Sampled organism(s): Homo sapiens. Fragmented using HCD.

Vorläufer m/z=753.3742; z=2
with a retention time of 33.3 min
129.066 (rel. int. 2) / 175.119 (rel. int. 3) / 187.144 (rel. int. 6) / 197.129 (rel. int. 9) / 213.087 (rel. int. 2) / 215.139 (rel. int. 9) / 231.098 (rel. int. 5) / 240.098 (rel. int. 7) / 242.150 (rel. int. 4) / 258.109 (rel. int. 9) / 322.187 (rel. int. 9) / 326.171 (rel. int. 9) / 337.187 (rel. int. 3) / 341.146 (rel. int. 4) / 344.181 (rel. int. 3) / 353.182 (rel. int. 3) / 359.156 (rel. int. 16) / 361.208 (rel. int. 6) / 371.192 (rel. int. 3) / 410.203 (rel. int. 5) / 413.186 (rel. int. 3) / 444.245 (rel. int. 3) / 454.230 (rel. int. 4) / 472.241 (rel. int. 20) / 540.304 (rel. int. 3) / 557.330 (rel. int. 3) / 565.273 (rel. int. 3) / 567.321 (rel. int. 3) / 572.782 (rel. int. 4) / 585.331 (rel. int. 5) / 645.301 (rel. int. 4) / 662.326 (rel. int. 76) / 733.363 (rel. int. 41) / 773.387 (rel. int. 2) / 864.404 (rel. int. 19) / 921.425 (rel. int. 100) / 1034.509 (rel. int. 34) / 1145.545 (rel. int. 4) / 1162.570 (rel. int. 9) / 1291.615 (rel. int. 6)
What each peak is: 175.119 y1 +R; 322.187 y2 +F; 565.273 y5 +GGE; 662.326 y6 +P; 733.363 y7 +A; 864.404 y8 +M; 921.425 y9 +G; 1034.509 y10 +L; 1162.570 y11 +Q; 1291.615 y12 +E; 215.139 b2 +IT; 344.181 b3 +E; 472.241 b4 +Q; 773.387 b7 +LGM; 645.301 y6-NH3; 1145.545 y11-NH3; 572.782 y11-H2O++; 197.129 b2-H2O; 326.171 b3-H2O; 454.230 b4-H2O; 187.144 a2; 444.245 a4; 213.087 internal TE-H2O; 231.098 internal TE; 240.098 internal EQ-H2O; 242.150 internal QL; 258.109 internal EQ; 341.146 internal PGGE; 353.182 internal EQL-H2O; 359.156 internal TEQ; 371.192 internal EQL
Peptide call: ITEQLGMAPGGEFR
P(correct): 99%
Lower-ranked matches: none found
Formula: C65H104N18O21S
Theoretical neutral mass: 1504.7344 Da
Mass error: -0.4 ppm
Protein match: TraB domain-containing protein (TRABD, Q9H4I3)
Position in protein: 159-172
Organism: Homo sapiens